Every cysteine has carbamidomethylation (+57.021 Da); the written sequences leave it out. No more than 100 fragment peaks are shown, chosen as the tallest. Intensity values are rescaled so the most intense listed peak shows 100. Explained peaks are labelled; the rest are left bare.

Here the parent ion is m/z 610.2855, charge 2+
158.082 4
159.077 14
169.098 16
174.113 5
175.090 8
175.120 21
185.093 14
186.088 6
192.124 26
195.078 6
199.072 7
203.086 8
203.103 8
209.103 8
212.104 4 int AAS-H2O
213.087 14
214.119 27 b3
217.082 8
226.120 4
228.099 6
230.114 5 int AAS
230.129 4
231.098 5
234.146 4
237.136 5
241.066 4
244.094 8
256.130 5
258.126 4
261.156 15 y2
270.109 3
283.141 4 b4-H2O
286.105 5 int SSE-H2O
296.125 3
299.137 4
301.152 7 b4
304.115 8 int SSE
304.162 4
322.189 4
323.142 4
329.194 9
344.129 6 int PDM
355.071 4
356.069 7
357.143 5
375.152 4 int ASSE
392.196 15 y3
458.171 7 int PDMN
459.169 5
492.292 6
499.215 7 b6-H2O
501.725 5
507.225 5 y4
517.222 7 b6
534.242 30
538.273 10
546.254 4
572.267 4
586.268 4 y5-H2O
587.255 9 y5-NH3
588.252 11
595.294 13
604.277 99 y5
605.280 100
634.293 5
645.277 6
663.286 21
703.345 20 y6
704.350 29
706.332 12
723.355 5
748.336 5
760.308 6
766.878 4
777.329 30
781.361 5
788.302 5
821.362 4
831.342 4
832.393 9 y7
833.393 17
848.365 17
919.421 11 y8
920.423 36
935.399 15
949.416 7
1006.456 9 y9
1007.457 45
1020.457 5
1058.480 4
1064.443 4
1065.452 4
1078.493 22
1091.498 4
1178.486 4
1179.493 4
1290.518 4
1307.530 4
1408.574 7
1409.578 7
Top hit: AAASSEVPDMNK
Confidence: 99%
Alternatives: nothing close
Molecular formula: C49H82N14O20S
Cleavages seen: 8 of 11
Neutral mass: 1218.556 Da
Termini: one end was not made by the enzyme
Residues whose order the peaks leave open: N11-K12

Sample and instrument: The sample originates from Chlamydomonas reinhardtii. Proteolysis was carried out with trypsin. The data come from Orbitrap Exploris 480.